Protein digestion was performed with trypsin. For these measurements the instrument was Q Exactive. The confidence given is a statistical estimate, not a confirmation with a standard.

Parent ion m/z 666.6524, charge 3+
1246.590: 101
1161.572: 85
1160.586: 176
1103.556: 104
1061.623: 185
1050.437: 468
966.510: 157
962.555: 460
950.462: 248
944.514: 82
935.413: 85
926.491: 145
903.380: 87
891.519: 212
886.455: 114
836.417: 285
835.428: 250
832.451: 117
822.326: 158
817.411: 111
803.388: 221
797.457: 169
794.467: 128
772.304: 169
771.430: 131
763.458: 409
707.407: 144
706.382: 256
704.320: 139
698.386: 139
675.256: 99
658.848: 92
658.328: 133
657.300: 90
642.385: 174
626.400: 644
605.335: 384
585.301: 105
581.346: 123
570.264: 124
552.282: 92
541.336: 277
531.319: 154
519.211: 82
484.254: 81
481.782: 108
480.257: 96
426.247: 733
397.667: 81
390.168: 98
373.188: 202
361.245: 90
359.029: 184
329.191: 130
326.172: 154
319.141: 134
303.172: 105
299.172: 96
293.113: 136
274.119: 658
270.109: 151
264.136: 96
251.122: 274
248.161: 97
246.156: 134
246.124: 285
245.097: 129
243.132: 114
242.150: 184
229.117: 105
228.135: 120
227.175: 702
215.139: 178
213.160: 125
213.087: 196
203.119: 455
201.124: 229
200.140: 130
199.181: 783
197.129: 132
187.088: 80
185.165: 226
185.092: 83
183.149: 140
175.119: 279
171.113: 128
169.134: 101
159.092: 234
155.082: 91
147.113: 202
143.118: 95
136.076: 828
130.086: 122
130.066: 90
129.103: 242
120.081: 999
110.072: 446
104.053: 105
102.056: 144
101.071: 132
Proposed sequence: FMDSHGFLDIETPM(+15.99)LTK
Confidence in the match: 0.99
Bond coverage: 10 of 16 | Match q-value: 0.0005 | Measured neutral mass: 1996.935 Da | Order not shown by the fragments: F1-G6, P13-M14
Fragment matches: 120.08 [imm. F] | 1050.44 [b9] | 110.07 [imm. H] | 605.34 [y5] | 541.34 [y5-CH4SO] | 251.12 [a2] | 706.38 [y6] | 835.43 [y7] | 129.10 [y1-H2O] | 147.11 [y1] | 642.39 [y6-CH4SO] | 822.33 [b7] | 102.06 [imm. E] | 771.43 [y7-CH4SO] | 130.09 [y1-NH3] | 817.41 [y7-H2O] | 104.05 [imm. M] | 303.17 [y5 2+] | 675.26 [b6] | 248.16 [y2] | 361.25 [y3] | 935.41 [b8]
Further peaks fit a co-eluting peptide: LIVPDLWGHGDSPALPPGR (3+), giving 175.12 [y1] | 227.18 [b2] | 329.19 [y3] | 426.25 [y4] | 1103.56 [y11] | 1160.59 [y12]